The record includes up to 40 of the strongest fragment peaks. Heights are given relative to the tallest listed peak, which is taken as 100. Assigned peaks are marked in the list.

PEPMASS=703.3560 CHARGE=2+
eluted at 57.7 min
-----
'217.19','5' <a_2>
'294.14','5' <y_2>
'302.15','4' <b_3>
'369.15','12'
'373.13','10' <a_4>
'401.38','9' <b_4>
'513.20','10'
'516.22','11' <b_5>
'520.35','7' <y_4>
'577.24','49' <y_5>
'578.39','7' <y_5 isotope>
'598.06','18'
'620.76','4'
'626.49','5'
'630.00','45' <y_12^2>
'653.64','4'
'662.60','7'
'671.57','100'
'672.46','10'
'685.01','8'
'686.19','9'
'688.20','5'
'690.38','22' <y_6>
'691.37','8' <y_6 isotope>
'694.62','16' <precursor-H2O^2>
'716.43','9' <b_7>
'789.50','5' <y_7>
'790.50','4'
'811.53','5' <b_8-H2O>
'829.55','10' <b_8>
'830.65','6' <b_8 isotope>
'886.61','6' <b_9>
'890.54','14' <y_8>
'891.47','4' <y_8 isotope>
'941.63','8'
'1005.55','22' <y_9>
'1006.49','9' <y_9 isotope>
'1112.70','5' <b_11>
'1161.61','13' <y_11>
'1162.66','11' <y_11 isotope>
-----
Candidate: FPGVDTVLGPEM(ox)K
Assignment confidence: near certain, 99%
Other possibilities: none
Monoisotopic mass: 1404.6959 Da
Precursor mass error: +1.1 ppm
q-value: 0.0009
Observed mass: 1404.697 Da

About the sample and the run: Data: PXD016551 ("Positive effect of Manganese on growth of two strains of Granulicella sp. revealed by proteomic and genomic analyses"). Origin (species): Granulicella sp. Sample conditions: strain: WH15; genome: CP042596; material: cells (cytosolic protein extract); time: day 4 of growth; medium: PSYL5 medium. The proteins had been digested by trypsin. Instrument: LTQ Orbitrap Velos, CID. Low-resolution MS/MS; allow 0.5 m/z on fragment masses.